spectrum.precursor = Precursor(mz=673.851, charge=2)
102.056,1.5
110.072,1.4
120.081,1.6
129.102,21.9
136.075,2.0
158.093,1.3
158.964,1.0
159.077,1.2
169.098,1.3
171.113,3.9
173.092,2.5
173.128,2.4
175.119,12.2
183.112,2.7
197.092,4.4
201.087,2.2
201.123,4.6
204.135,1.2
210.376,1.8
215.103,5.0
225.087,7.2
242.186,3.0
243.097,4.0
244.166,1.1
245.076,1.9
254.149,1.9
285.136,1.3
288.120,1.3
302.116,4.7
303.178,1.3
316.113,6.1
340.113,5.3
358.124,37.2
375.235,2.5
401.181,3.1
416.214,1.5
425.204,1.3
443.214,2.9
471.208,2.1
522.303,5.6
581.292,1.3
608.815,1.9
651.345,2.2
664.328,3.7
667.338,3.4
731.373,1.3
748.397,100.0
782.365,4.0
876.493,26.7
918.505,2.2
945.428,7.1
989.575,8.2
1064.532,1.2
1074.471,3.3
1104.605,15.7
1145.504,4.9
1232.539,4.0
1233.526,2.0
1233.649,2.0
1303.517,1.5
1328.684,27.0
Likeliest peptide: (ac)-AEDIKPEFSIR, strong, 85%
Calculated monoisotopic mass: 1345.6878 Da
Cleavages seen: 9 of 10
Identified fragments:
102.056,1.5 Imm-E
110.072,1.4 none
120.081,1.6 Imm-F
129.102,21.9 none
136.075,2.0 none
158.093,1.3 y1-NH3
158.964,1.0 none
159.077,1.2 none
169.098,1.3 none
171.113,3.9 none
173.092,2.5 none
173.128,2.4 SI-CO internal
175.119,12.2 y1
183.112,2.7 SI-H2O internal
197.092,4.4 none
201.087,2.2 none
201.123,4.6 SI internal
204.135,1.2 none
210.376,1.8 none
215.103,5.0 a2
225.087,7.2 b2-H2O
242.186,3.0 IK internal
243.097,4.0 b2
244.166,1.1 none
245.076,1.9 ED internal
254.149,1.9 none
285.136,1.3 none
288.120,1.3 none
302.116,4.7 none
303.178,1.3 none
316.113,6.1 none
340.113,5.3 b3-H2O
358.124,37.2 b3
375.235,2.5 y3
401.181,3.1 none
416.214,1.5 none
425.204,1.3 none
443.214,2.9 a4
471.208,2.1 b4
522.303,5.6 y4
581.292,1.3 b5-H2O
608.815,1.9 y10-NH3++
651.345,2.2 y5
664.328,3.7 none
667.338,3.4 none
731.373,1.3 y6-NH3
748.397,100.0 y6
782.365,4.0 none
876.493,26.7 y7
918.505,2.2 none
945.428,7.1 none
989.575,8.2 y8
1064.532,1.2 none
1074.471,3.3 none
1104.605,15.7 y9
1145.504,4.9 none
1232.539,4.0 none
1233.526,2.0 none
1233.649,2.0 y10
1303.517,1.5 none
1328.684,27.0 none

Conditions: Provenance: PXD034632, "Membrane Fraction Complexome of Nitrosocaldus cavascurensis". The sample originates from Candidatus Nitrosocaldus cavascurensis. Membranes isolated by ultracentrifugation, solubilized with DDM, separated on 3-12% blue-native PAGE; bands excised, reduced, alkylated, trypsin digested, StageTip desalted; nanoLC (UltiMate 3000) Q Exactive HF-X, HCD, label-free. Conditions of this sample: material: cell membrane fraction; medium: freshwater medium with 1 mM ammonium chloride and 1 mM pyruvate; setting: bioreactor batch culture at 68 °C, pH 7.0; extract: n-dodecyl-beta-D-maltoside solubilized membrane proteins, blue-native PAGE gel bands. The enzyme used for digestion was trypsin. Fragment peaks have been charge-reduced to 1+ wherever their charge could be determined.